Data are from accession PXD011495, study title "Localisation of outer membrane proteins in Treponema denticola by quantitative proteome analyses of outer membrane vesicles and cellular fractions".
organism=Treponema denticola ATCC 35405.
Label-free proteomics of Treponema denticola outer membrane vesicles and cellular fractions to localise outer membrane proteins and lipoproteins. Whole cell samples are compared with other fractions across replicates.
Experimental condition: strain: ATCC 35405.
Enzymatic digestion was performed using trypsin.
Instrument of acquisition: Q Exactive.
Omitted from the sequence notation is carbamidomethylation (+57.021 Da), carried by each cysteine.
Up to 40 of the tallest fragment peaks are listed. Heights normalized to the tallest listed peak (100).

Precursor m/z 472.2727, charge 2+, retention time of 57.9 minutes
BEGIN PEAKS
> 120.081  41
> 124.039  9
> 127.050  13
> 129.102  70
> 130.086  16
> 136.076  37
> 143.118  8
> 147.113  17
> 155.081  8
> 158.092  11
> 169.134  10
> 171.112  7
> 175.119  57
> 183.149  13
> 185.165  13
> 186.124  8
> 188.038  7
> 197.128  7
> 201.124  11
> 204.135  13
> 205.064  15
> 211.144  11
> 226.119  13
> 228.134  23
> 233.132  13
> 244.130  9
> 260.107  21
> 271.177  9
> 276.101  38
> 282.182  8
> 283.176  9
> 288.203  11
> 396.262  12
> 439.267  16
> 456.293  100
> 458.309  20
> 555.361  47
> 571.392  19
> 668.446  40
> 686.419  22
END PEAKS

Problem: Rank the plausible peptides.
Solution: {"AGM[+15.9949]IVPLAR": "very high"}

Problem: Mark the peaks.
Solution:
* 158.092 = y1-NH3
* 175.119 = y1
* 276.101 = b3
* 282.182 = int. PLA
* 439.267 = y4-NH3
* 456.293 = y4
* 555.361 = y5
* 668.446 = y6

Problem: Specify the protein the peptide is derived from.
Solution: Lipoprotein (TDE_0324, Q73QW9), residues 159 to 167.

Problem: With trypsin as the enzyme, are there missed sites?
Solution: No site was missed.

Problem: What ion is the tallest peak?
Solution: The m/z 456.293 peak is y4, meaning the last 4 residues (PLAR), charge 1+.